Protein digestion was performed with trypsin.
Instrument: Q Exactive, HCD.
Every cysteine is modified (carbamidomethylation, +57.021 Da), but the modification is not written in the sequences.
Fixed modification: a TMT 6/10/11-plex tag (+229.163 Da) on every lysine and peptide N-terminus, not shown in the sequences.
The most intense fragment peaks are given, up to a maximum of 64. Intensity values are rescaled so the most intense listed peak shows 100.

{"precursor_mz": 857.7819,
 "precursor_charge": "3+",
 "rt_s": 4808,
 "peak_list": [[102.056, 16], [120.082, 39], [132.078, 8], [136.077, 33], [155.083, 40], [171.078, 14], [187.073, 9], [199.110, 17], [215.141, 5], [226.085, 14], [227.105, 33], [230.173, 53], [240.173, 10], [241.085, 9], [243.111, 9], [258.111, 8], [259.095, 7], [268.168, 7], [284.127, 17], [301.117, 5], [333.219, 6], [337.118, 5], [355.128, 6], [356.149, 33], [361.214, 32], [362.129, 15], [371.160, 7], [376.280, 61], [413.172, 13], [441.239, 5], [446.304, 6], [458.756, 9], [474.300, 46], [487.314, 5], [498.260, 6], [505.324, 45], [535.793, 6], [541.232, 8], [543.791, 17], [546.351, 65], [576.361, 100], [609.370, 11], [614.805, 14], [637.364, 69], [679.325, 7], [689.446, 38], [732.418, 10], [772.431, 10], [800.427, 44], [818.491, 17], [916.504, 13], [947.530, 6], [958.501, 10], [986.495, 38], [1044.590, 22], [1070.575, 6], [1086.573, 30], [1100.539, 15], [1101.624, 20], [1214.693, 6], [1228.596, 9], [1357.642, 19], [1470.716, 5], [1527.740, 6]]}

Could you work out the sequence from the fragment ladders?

Taking the precursor at m/z 857.7819 with its charge of 3+, we get a neutral mass of 2570.324 Da.

In the y series, reading runs from the C-terminus and begins at water plus a proton (19.018):
y1 376.280: +357.262 = K(+229.16)
y2 505.324: +129.044 = E
y3 576.361: +71.037 = A
y4 689.446: +113.085 = L/I
y5 818.491: +129.045 = E
y6 947.530: +129.039 = E
y7 1044.590: +97.060 = P
y9 1214.693: +170.103 = possibly A + V, or G + L/I (order not shown)
Intact peptide (MH+) less the final y ion: 1356.64 = an unassigned stretch

b ladder (N-terminus first), start = proton (1.007):
b1 361.214: +360.207 = M with the terminal +229.16
b2 474.300: +113.086 = L/I
b3 637.364: +163.064 = Y
b4 800.427: +163.063 = Y
b? 986.495: +186.068 = possibly W, or A + D, or E + G (order not shown)
b? 1100.539: +114.044 = N
b? 1228.596: +128.057 = Q
b? 1357.642: +129.046 = E
b? 1470.716: +113.074 = L/I
b? 1527.740: +57.024 = G

So far the sequence reads MLYY<gap 186.068>NQELGPEELAEK, with masses in place of the unread parts. L stands for leucine or isoleucine, which have the same mass.

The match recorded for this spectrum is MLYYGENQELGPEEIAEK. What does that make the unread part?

186.068 Da is GE, whose residues add up to 186.064.
Calculated mass 2570.298 Da; observed 2570.324 Da.

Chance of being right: 99%
Fragment matches: 102.056 immonium E, 136.077 immonium Y, 155.083 internal-GP, 187.073 internal-GE, 199.110 internal-PE-CO, 227.105 internal-PE, 230.173 cleaved tag, 241.085 internal-EE-H2O, 243.111 internal-NQ, 258.111 internal-QE, 259.095 internal-EE, 268.168 internal-LGP, 284.127 internal-GPE, 301.117 internal-GEN, 333.219 a1, 356.149 internal-PEE, 361.214 b1, 376.280 y1, 413.172 internal-GPEE, 446.304 a2, 474.300 b2, 487.314 y2-H2O, 505.324 y2, 576.361 y3, 609.370 a3, 637.364 b3, 689.446 y4, 772.431 a4, 800.427 b4, 818.491 y5, 947.530 y6, 958.501 a6, 986.495 b6, 1044.590 y7, 1100.539 b7, 1214.693 y9, 1228.596 b8, 1357.642 b9, 1470.716 b10, 1527.740 b11